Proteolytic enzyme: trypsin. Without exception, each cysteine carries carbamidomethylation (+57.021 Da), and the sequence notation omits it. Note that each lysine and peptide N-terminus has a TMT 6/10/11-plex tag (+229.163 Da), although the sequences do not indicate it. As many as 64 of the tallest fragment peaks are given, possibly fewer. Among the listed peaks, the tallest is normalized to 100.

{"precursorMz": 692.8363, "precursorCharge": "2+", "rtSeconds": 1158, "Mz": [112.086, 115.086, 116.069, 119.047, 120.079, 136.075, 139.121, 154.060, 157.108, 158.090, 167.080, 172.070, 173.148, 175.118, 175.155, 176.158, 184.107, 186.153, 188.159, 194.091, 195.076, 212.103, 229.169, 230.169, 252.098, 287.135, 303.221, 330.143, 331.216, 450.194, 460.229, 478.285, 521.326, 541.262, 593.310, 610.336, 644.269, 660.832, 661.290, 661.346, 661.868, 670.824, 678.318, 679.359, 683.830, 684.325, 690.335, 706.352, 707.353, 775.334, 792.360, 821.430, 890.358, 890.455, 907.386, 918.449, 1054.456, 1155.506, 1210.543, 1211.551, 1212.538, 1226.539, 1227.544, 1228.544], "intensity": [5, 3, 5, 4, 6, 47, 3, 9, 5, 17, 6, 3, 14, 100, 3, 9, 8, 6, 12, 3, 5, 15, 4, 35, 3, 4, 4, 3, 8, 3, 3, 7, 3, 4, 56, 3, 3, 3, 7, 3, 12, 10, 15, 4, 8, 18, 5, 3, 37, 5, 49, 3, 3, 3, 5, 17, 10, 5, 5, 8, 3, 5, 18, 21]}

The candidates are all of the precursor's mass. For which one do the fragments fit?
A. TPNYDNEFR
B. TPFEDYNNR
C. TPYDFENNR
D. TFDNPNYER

D
Count of matched b and y ions: 4 for A, 4 for B, 5 for C and 11 for D.

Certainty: 0.99
Peak annotations: 175.118 -> y1, 593.310 -> b3, 792.360 -> y6, 136.075 -> Y immonium, 707.353 -> b4, 230.169 -> cleaved tag, 684.325 -> parent-NH3²⁺, 158.090 -> y1-NH3, 918.449 -> b6, 678.318 -> y5, 212.103 -> int. NP, 1054.456 -> y8, 683.830 -> parent-H2O²⁺, 1211.551 -> b8 isotope, 184.107 -> int. NP-CO, 331.216 -> b1, 661.290 -> y5-NH3, 478.285 -> b2, 120.079 -> F immonium, 907.386 -> y7, 157.108 -> y1-H2O, 1210.543 -> b8, 775.334 -> y6-NH3, 112.086 -> R-NH3 immonium, 287.135 -> y2-NH3, 679.359 -> a4, 303.221 -> a1, 890.455 -> a6, 890.358 -> y7-NH3, 450.194 -> y3-NH3